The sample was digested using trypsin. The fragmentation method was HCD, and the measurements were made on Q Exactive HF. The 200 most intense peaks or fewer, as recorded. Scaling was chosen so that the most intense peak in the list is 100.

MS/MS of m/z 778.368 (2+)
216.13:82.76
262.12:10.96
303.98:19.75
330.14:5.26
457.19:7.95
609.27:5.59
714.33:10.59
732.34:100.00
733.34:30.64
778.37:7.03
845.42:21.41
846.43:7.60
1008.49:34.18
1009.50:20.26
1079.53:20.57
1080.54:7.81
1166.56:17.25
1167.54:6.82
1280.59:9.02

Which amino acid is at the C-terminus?
Lysine (K).

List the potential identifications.
GAFNSAYIPTEEEK
Assignment confidence: 0.99

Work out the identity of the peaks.
732.34	y6
845.42	y7
1008.49	y8
1079.53	y9
1166.56	y10
714.33	y12^2
1280.59	b12
778.37	p^2
262.12	FN internal
457.19	PTEE internal
733.34	y6 13C
846.43	y7 13C
1009.50	y8 13C
1080.54	y9 13C

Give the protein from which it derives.
OCIA domain-containing protein 1 (ociad1, Q6NYD7), residues 21 to 34.

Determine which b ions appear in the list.
b12.

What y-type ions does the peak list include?
y6, y7, y8, y9, y10 and y12.

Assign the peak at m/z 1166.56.
m/z 1166.56: y10, the last 10 residues (SAYIPTEEEK), charge 1+.